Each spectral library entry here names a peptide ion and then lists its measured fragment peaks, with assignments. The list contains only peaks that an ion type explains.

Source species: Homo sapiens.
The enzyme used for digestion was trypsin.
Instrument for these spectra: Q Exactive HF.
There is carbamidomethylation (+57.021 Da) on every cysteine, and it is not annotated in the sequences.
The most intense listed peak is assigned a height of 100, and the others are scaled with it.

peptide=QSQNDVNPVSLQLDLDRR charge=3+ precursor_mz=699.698
166.1145 52.2 "y_2++"
175.1198 66.7 "y_1"
198.0885 32.1 "b_2-H2O"
199.0728 22.5 "b_2-NH3"
216.0989 20.4 "b_2"
331.2223 45.6 "y_2"
556.2038 24.9 "b_5-NH3"
559.3337 17.5 "y_4"
656.3771 100.0 "y_11++"
693.6946 66.1 "prec-H2O+++"
713.4036 73.9 "y_12++"
762.9332 79.8 "y_13++"
820.4469 45.2 "y_14++"
877.4705 56.4 "y_15++"
932.9836 30.5 "y_16-NH3++"
941.4971 26.6 "y_16++"
985.0103 20.3 "y_17++"
Conf.: 0.99

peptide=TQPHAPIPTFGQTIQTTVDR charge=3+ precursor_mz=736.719
110.0717 39.7 "H immonium"
120.0813 86.8 "F immonium"
171.1137 12.9 "internal PT-CO"
175.1197 72.2 "y_1"
181.0978 16.7 "internal PT-H2O"
186.0876 11.8 "internal GQ"
199.1090 15.1 "internal PT"
212.1040 14.5 "b_2-H2O"
230.1152 35.7 "b_2"
235.1200 44.6 "internal PH"
290.1461 12.3 "y_2"
306.1573 20.8 "internal PHA"
333.1588 9.7 "internal FGQ"
351.1860 9.1 "y_6-H2O++"
389.2159 10.0 "y_3"
464.2290 12.5 "b_4"
490.2642 20.7 "y_4"
516.2960 31.3 "internal PHAPI"
531.2570 11.2 "internal PTFGQ"
535.2639 45.1 "b_5"
591.3130 54.0 "y_5"
614.3022 8.8 "b_6-H2O"
632.3139 13.2 "b_6"
701.3594 13.9 "y_6-H2O"
702.3484 21.1 "y_6-NH3"
719.3736 100.0 "y_6"
732.3829 8.4 "y_13++"
745.4025 76.9 "b_7"
832.4562 67.3 "y_7"
915.5023 8.2 "y_8-H2O"
925.4993 23.0 "b_9-H2O"
933.5071 59.0 "y_8"
943.5000 20.7 "b_9"
1044.5404 8.3 "y_9-NH3"
1061.5612 18.2 "y_9"
1101.5720 12.2 "y_10-NH3"
1118.5863 40.3 "y_10"
1129.5745 10.7 "b_11-H2O"
1147.5936 13.1 "b_11"
1265.6606 14.4 "y_11"
1366.7024 9.0 "y_12"
Conf.: 0.99

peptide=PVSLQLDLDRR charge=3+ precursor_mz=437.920
112.0873 6.8 "R-NH3 immonium"
159.1134 2.8 "internal VS-CO"
166.1144 20.6 "y_2++"
169.1342 93.3 "a_2"
173.1292 35.7 "internal SL-CO"
175.1196 37.4 "y_1"
187.1088 5.8 "internal VS"
197.1292 21.9 "b_2"
201.1240 14.2 "internal SL"
214.1564 3.2 "internal LQ-CO"
242.1510 8.5 "internal LQ"
280.1702 26.0 "y_4++"
284.1628 4.2 "b_3"
313.2120 6.5 "y_2-H2O"
314.1946 6.7 "y_2-NH3"
329.1840 12.1 "internal SLQ"
331.2216 29.9 "y_2"
357.1796 4.6 "internal QLD"
394.2292 3.6 "y_6++"
429.2224 5.7 "y_3-NH3"
442.2684 2.9 "internal SLQL"
449.7443 6.3 "y_7-NH3++"
458.2555 10.5 "y_7++"
514.7982 11.4 "y_8++"
541.3273 4.7 "y_4-H2O"
542.3066 5.4 "y_4-NH3"
549.3064 3.4 "y_9-H2O++"
549.8039 4.4 "y_9-NH3++"
558.3141 100.0 "y_9++"
559.3285 11.8 "y_4"
598.8436 6.1 "y_10-H2O++"
607.8490 53.1 "y_10++"
657.3353 11.7 "y_5-NH3"
674.3614 3.5 "y_5"
769.4394 3.9 "y_6-H2O"
770.4202 13.5 "y_6-NH3"
898.4798 9.9 "y_7-NH3"
Conf.: 0.99